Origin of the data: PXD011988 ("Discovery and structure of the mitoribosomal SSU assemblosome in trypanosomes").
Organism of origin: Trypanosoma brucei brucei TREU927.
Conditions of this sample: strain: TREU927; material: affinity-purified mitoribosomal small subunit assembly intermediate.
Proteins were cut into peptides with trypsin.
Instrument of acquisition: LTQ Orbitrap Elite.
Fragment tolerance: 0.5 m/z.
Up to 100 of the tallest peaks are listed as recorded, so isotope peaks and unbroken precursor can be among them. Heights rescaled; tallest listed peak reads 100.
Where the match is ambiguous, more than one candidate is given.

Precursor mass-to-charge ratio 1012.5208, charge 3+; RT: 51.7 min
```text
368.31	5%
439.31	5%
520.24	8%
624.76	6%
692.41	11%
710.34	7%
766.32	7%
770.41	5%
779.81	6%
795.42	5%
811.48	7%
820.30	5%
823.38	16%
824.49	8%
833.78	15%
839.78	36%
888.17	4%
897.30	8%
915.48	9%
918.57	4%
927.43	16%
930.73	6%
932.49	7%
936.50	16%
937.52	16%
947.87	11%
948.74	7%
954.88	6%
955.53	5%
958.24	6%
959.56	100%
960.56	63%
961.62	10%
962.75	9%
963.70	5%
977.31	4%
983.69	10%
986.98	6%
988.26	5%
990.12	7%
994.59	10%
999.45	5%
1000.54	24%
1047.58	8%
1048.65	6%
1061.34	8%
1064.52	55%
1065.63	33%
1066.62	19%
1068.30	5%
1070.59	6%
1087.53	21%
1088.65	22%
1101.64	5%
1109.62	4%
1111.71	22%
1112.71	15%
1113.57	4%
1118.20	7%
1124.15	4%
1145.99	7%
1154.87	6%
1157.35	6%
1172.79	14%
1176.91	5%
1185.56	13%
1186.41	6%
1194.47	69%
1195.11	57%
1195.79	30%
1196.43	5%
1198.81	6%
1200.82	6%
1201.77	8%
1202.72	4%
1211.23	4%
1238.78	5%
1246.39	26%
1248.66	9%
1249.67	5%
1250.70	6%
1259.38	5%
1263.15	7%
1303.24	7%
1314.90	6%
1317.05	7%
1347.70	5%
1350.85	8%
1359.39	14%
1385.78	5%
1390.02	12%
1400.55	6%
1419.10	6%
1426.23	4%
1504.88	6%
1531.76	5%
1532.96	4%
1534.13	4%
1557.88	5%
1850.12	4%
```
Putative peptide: ASVFDKPGLVGTASSSPN[Deamidated]AHGSQFFILTAK, 75% / ASVFDKPGLVGTASSSPNAHGSQ[Deamidated]FFILTAK, 5%
These differ only in where the modification sits.
From protein: Peptidyl-prolyl cis-trans isomerase (Tb11.01.1215, Q383Y4); Protein positions: 112-141; Organism: Trypanosoma brucei
Matched peaks under the best match: 520.24 -> b(5)+ | 692.41 -> y(6)+ | 839.78 -> y(7)+ or y(25)+++ | 897.30 -> y(17)++ | 915.48 -> b(9)+ | 932.49 -> y(18)++ | 1061.34 -> y(21)++ | 1111.71 -> y(10)+ | 1112.71 -> y(10)+ 13C | 1172.79 -> b(12)+ or b(24)++ | 1194.47 -> y(24)++ | 1246.39 -> b(25)++ | 1248.66 -> y(11)+ | 1249.67 -> y(11)+ 13C | 1359.39 -> b(27)++ | 1390.02 -> y(27)++ | 1504.88 -> b(16)+ | 1531.76 -> y(14)+ | 1532.96 -> y(14)+ 13C